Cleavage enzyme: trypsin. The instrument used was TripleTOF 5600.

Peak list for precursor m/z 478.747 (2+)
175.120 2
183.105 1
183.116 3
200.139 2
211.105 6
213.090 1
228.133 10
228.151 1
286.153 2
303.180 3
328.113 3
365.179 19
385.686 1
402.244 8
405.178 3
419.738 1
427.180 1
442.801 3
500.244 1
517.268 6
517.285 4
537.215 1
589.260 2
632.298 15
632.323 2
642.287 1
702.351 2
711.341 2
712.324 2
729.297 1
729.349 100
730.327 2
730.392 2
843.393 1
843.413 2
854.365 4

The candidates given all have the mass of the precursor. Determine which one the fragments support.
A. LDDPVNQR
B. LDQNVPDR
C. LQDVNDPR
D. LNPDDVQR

Answer: D (LNPDDVQR). The number of matched b and y ions is 3 for A, 2 for B, 2 for C and 9 for D.

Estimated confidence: 99%
Ions assigned: 175.12 [y1]; 303.18 [y2]; 402.24 [y3]; 517.27 [y4]; 632.30 [y5]; 729.35 [y6]; 365.18 [y6++]; 843.39 [y7]; 228.13 [b2]; 286.15 [y2-NH3]; 500.24 [y4-NH3]; 711.34 [y6-H2O]; 712.32 [y6-NH3]; 211.11 [b2-NH3]; 200.14 [a2]; 328.11 [PDD internal]; 427.18 [PDDV internal]